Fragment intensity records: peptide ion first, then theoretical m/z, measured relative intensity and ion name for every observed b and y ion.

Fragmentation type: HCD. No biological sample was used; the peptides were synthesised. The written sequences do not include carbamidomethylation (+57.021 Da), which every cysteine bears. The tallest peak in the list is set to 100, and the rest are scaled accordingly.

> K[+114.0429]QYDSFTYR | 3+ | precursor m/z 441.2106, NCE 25
#1 951.421=4 = y7
#2 883.394=4 = b6
#3 788.357=11 = y6
#4 736.326=26 = b5
#5 673.330=27 = y5
#6 649.294=12 = b4
#7 586.298=28 = y4
#8 534.267=8 = b3
#9 492.725=1 = b7^2
#10 439.230=100 = y3
#11 371.204=17 = b2
#12 368.667=3 = b5^2
#13 338.182=26 = y2
#14 337.169=2 = y5^2
#15 325.151=3 = b4^2
#16 293.653=6 = y4^2
#17 220.119=6 = y3^2
#18 175.119=7 = y1

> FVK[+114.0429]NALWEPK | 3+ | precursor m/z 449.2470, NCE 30
#1 857.452=5 = y7
#2 787.446=2 = b6
#3 743.409=5 = y6
#4 674.362=16 = b5
#5 672.372=14 = y5
#6 603.325=2 = b4
#7 559.287=58 = y4
#8 550.298=3 = y8^2
#9 489.282=3 = b3
#10 429.229=3 = y7^2
#11 373.208=6 = y3
#12 337.685=2 = b5^2
#13 336.689=2 = y5^2
#14 280.147=2 = y4^2
#15 247.144=9 = b2
#16 244.166=100 = y2
#17 147.113=10 = y1

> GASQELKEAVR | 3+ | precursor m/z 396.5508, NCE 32
#1 844.489=70 = y7
#2 715.446=60 = y6
#3 602.362=85 = y5
#4 530.293=91 = y9^2
#5 486.777=9 = y8^2
#6 474.267=100 = y4
#7 422.748=9 = y7^2
#8 358.227=14 = y6^2
#9 345.224=51 = y3
#10 301.685=19 = y5^2
#11 274.187=17 = y2
#12 216.098=68 = b3
#13 175.119=92 = y1
#14 129.066=60 = b2